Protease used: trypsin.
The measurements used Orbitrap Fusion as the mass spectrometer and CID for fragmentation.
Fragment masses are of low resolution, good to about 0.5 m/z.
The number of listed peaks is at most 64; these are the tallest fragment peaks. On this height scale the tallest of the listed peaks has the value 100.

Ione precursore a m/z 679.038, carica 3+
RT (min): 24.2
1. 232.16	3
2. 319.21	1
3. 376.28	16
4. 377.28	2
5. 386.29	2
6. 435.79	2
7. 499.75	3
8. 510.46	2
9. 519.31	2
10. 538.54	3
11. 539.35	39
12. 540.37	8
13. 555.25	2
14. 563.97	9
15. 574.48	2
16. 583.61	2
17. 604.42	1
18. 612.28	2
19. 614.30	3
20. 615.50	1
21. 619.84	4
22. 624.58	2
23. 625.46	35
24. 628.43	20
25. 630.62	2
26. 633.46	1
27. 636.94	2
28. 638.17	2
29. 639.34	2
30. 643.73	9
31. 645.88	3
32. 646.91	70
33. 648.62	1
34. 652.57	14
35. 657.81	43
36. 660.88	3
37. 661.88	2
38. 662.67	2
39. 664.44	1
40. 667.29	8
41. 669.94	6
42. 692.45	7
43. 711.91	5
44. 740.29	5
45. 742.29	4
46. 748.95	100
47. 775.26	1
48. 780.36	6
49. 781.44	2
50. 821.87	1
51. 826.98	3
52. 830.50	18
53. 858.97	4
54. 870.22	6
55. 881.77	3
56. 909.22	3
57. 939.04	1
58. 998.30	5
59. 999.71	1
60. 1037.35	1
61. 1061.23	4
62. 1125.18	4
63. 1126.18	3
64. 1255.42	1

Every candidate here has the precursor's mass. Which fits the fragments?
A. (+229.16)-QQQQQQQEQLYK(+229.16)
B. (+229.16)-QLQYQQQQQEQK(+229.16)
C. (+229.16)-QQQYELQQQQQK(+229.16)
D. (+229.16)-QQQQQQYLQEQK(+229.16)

A, that is, (+229.16)-QQQQQQQEQLYK(+229.16). Counting the matched b and y ions gives 16 for A, 3 for B, 3 for C and 11 for D.

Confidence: almost certain
What each peak is: 376.28 y1 | 377.28 y1 13C | 499.75 b6++ | 539.35 y2 | 540.37 y2 13C | 563.97 b7++ | 614.30 b3 | 628.43 b8++ | 646.91 y8++ | 652.57 y3 | 692.45 b9++ | 742.29 b4 | 748.95 b10++ | 780.36 y4 | 781.44 y4 13C | 830.50 b11++ or y11-H2O++ | 870.22 b5 | 998.30 b6